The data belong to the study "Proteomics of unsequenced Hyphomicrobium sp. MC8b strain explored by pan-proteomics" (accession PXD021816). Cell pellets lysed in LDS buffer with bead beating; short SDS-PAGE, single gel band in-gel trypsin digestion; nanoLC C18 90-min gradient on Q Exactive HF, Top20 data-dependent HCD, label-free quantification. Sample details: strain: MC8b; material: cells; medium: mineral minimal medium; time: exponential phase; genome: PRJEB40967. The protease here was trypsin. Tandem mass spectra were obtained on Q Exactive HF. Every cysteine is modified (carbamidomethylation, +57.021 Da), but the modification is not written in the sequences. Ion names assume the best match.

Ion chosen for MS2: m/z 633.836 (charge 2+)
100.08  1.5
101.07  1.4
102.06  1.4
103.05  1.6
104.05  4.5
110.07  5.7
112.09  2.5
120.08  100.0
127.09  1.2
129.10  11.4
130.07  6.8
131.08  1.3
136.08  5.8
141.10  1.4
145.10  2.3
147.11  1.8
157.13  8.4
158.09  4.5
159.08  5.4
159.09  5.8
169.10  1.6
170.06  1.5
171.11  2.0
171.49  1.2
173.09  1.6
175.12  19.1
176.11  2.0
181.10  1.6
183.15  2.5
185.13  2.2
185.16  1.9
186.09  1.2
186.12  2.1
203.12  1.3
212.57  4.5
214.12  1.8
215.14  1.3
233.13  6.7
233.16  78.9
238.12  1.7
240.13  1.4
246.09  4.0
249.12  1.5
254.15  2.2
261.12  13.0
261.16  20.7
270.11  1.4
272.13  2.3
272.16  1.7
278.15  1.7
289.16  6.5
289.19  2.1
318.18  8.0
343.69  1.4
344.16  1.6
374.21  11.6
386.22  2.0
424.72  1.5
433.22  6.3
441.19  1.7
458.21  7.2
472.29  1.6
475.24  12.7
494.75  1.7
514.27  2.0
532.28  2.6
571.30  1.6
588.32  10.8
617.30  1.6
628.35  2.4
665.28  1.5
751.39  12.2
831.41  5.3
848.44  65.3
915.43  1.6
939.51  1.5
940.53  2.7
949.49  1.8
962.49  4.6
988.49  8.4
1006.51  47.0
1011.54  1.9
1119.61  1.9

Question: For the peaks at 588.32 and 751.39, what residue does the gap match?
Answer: With a residue mass of 163.06, tyrosine (Y) matches the gap of 163.07.

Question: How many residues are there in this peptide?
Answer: It has 11 residues.

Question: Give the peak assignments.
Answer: y(1) = 175.12, y(3) = 289.16, y(4) = 475.24, y(5) = 588.32, y(6) = 751.39, y(7) = 848.44, y(7)++ = 424.72, y(8) = 949.49, y(9) = 1006.51, y(10) = 1119.61, b(2) = 261.16, b(3) = 318.18, y(1)-NH3 = 158.09, y(3)-NH3 = 272.13, y(4)-NH3 = 458.21, y(5)-NH3 = 571.30, y(7)-NH3 = 831.41, y(9)-H2O = 988.49, y(9)-H2O++ = 494.75, a(2) = 233.16, int(GT-CO) = 131.08, int(GT) = 159.08, int(IG) = 171.11, int(PY-CO) = 233.13, int(IGT-H2O) = 254.15, int(PY) = 261.12, int(IGT) = 272.16, int(PYL) = 374.21, int(PYLWG) = 617.30, immonium R-NH3 = 112.09, immonium F = 120.08, immonium Y = 136.08, immonium W = 159.09

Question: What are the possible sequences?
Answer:
#1 FIGTPYLWGGR: very strong

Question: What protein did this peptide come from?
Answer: NlpC/P60 family protein (SAMN04488557_0460, A0A1I7MVH2, Hyphomicrobium facile), residues 179 to 189 (other genes whose proteins hold it: 1).

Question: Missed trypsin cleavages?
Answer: It has none.